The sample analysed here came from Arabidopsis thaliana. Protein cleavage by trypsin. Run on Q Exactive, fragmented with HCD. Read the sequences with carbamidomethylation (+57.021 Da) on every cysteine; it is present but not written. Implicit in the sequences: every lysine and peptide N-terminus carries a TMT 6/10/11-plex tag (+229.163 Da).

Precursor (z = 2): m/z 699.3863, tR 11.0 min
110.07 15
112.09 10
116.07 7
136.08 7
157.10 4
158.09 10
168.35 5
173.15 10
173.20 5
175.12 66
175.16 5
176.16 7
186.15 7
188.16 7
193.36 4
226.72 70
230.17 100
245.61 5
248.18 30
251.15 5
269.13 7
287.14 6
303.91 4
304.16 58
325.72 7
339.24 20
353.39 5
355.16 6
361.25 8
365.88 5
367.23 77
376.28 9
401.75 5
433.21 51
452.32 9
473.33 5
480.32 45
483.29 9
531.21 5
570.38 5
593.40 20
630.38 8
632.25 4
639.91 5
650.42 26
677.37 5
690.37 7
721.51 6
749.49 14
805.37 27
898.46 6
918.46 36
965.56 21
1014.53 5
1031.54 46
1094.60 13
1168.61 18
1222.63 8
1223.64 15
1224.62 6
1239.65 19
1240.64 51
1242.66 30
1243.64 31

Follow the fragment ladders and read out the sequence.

Taking the precursor at m/z 699.3863 with its charge of 2+, we get a neutral mass of 1396.758 Da.

We read the y series from the C-terminus, starting from water plus a proton (19.018):
y1 175.12: +156.10 = R
y2 304.16: +129.04 = E
y3 433.21: +129.05 = E
y ion 805.37: +372.16 = tentatively W + W
y ion 918.46: +113.09 = L/I
y ion 1031.54: +113.08 = L/I
MH+ - last y ion: 366.23 = H with the terminal +229.16

b-ion series, N-terminus onward, starting at 1.007 (a proton):
b1 367.23: +366.22 = H with the terminal +229.16
b2 480.32: +113.09 = L/I
b3 593.40: +113.08 = L/I
b4 650.42: +57.02 = G
b5 749.49: +99.07 = V
b ion 1094.60: +345.11 = residues not identified by this step
The last b ion falls 285.15 short of MH+ minus water, which corresponds to perhaps E + R, or V + W (order unknown)

Given the precursor mass, the b ion at 749.49 and the y ion at 433.21 break bonds that are 216.07 apart: perhaps D + T, or E + S (order unknown)

These singly charged ions give only part of the sequence: HLLGV[216.07]EER. L stands for leucine or isoleucine, which have the same mass.

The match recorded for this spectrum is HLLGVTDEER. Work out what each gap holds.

The gap of 216.07 is TD, calculated 216.075.
Peptide mass: 1396.751 Da (calculated).

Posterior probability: 99%
Peak identities: 110.07 immonium H, 112.09 immonium R-NH3, 157.10 internal-GV, 158.09 y(1)-NH3, 175.12 y(1), 230.17 whole tag, 287.14 y(2)-NH3, 304.16 y(2), 339.24 a(1), 367.23 b(1), 433.21 y(3), 452.32 a(2), 480.32 b(2), 483.29 b(7)++, 531.21 y(4)-NH3, 593.40 b(3), 632.25 y(5)-NH3, 650.42 b(4), 690.37 parent-H2O++, 749.49 b(5), 805.37 y(7), 918.46 y(8), 1031.54 y(9), 1094.60 b(8)